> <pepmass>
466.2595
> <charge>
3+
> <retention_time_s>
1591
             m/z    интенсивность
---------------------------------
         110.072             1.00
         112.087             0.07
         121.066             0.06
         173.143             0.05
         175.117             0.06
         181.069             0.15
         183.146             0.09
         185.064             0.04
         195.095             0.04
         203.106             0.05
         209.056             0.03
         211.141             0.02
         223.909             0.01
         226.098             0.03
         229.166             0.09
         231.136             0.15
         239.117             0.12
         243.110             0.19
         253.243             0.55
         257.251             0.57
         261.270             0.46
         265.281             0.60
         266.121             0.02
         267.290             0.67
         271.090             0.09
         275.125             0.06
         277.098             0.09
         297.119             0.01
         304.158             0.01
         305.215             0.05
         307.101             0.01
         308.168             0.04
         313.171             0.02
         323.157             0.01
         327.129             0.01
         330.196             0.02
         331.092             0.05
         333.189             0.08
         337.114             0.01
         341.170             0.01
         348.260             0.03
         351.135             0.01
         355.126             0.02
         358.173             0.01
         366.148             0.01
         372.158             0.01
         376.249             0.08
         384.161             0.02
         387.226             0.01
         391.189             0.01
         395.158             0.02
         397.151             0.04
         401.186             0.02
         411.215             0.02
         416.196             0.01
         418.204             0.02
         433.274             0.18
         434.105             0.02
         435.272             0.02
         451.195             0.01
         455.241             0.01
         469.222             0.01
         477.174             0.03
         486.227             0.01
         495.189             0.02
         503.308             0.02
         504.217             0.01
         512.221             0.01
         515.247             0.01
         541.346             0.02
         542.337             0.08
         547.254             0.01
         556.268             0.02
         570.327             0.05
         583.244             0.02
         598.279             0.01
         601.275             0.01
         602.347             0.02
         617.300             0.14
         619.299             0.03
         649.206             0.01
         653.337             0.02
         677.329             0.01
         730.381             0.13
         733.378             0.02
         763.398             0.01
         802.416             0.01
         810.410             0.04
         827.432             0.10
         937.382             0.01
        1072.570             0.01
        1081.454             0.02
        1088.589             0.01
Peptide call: [TMTpro]-AGHPLAQNER
ID confidence: highly likely
Calculated monoisotopic mass: 1395.7544 Da | Intensity explained: 29% | Precursor neutral mass: 1395.757 Da | Cleavage: one end was not made by the enzyme | Stretches of unproven order: A6-Q7
Fragment matches: y(1) 175.12 | y(2) 304.16 | y(3) 418.20 | y(5) 617.30 | y(6) 730.38 | y(7) 827.43 | b(1) 376.25 | b(2) 433.27 | b(3) 570.33 | y(7)-NH3 810.41 | a(1) 348.26 | a(3) 542.34 | immonium H 110.07 | immonium R-NH3 112.09 | cleaved tag 305.22

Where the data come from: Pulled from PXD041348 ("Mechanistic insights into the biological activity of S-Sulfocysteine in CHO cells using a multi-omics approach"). This sample is of Cricetulus griseus origin. The peptides come from proteins digested with trypsin. The data come from timsTOF Pro.